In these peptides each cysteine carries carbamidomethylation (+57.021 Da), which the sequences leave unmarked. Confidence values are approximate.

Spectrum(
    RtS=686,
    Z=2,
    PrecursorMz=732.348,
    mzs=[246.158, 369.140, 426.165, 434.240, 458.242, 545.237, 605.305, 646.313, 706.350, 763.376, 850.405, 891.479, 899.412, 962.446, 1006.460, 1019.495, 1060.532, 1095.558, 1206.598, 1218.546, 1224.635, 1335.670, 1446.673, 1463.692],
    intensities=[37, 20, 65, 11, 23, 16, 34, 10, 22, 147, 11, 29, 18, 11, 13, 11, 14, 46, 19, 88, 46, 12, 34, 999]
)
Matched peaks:
246.158,y2 +AR
458.242,y4 +PD
605.305,y5 +F
706.350,y6 +T
763.376,y7 +G
891.479,y8 +K
1095.558,y10 +GF
369.140,b3 +(pyro)-QQE
426.165,b4 +G
1006.460,b9
1218.546,b11 +PD
1206.598,y11-H2O
1463.692,p
434.240,internal FKGT
Likeliest peptide: (pyro)-QQEGFKGTFPDAR (confidence 0.99)
Elemental formula: C65H94N18O21
Monoisotopic mass: 1462.6841 Da
Backbone bonds with an ion: 8 of 12
Source protein: Non-POU domain-containing octamer-binding protein (NONO, Q15233)
Measured neutral mass: 1462.681 Da
Residues the ladder does not order: Q1-E3, P10-D11, A12-R13

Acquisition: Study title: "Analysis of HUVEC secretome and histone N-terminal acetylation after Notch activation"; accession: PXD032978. The biological material was derived from Homo sapiens. Sample details: strain: HUVEC; method: timsTOF Pro DDA-PASEF positive mode, C18 nanoLC. The peptides come from proteins digested with trypsin.